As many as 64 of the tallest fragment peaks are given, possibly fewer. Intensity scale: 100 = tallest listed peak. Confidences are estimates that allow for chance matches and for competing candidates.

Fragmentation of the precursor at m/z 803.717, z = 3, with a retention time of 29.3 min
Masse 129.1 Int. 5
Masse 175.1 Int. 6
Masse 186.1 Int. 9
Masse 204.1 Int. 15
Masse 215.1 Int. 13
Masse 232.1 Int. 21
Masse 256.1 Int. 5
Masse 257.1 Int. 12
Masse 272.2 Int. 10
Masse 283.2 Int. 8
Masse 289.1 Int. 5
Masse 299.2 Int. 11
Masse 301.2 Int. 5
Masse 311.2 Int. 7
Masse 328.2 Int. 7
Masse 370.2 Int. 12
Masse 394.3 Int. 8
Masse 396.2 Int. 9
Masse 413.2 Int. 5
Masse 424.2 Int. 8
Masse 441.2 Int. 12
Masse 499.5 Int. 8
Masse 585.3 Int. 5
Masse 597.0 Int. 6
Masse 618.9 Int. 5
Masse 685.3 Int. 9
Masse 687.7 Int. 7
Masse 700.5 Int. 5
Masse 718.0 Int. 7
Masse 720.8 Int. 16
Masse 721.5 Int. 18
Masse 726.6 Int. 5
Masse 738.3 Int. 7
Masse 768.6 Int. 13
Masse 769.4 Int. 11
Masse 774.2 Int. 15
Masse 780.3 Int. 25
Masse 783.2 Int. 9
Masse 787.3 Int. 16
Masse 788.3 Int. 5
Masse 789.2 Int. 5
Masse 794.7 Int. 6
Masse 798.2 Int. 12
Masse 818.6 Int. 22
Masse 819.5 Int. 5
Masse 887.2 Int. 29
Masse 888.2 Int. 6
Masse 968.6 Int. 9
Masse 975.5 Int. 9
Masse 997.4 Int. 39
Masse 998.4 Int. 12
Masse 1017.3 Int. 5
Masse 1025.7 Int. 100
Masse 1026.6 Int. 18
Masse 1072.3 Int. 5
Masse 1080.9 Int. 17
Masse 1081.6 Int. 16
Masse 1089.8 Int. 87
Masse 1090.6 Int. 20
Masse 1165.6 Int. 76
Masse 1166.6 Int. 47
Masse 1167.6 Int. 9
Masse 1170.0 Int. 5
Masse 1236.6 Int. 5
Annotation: 175.1 -> y1, 787.3 -> y6, 394.3 -> y6 2+, 975.5 -> y8, 687.7 -> y11 2+, 818.6 -> y13 2+, 887.2 -> y14 2+, 968.6 -> y15 2+, 997.4 -> y16 2+, 1025.7 -> y17 2+, 1089.8 -> y18 2+, 780.3 -> y19 3+, 232.1 -> b2, 774.2 -> b7, 597.0 -> b10 2+, 718.0 -> b12 2+, 204.1 -> a2, 769.4 -> y6-H2O or y12 2+, 788.3 -> y6 isotope
Suggested sequence: AC[+57.0215]QGGYHVYRLESTPQC[+57.0215]NLR
Est. probability: 0.99
Monoisotopic mass: 2408.1114 Da
Bond coverage: 12 of 19
Measured neutral mass: 2408.129 Da
Order not shown by the fragments: V8-Y9, L11-E12, S13-T14, P15-L19

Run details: The origin of the sample is Sus scrofa domesticus. Conditions of this sample: strain: Duroc; material: seminal plasma extracellular vesicles; method: nano-LC C18, Orbitrap Fusion Lumos, positive mode, data-dependent acquisition. Protein digestion was performed with trypsin. Fragment ions were generated by HCD. Fragment masses are of low resolution, good to about 0.5 m/z.